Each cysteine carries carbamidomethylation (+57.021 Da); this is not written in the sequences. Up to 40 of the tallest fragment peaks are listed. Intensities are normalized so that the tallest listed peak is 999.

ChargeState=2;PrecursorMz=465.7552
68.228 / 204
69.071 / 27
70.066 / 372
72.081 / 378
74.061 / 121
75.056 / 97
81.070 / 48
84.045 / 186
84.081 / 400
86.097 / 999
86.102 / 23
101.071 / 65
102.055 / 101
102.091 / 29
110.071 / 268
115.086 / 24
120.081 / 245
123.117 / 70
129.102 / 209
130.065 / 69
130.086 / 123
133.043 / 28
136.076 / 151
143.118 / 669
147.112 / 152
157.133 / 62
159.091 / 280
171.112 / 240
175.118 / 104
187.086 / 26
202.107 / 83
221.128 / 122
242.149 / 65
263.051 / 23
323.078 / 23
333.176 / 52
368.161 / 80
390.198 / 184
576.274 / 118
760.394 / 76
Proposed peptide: no confident match
Measured neutral mass: 929.496 Da

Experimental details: Source species: Mus musculus. The study asks how loss of the arginine methyltransferase CARM1 in skeletal muscle changes the protein arginine methylome. Quadriceps muscle from mice with a muscle-specific CARM1 knockout and from controls was digested, and methyl peptides were enriched by high pH strong cation exchange and by immunoaffinity purification for monomethyl, asymmetric dimethyl and symmetric dimethyl arginine. The sample: material: quadriceps muscle; genotype: CARM1 muscle knockout; extract: monomethyl arginine immunoaffinity enrichment. The proteins underwent trypsin digestion. Fragment spectra were generated by HCD and measured on Q Exactive HF.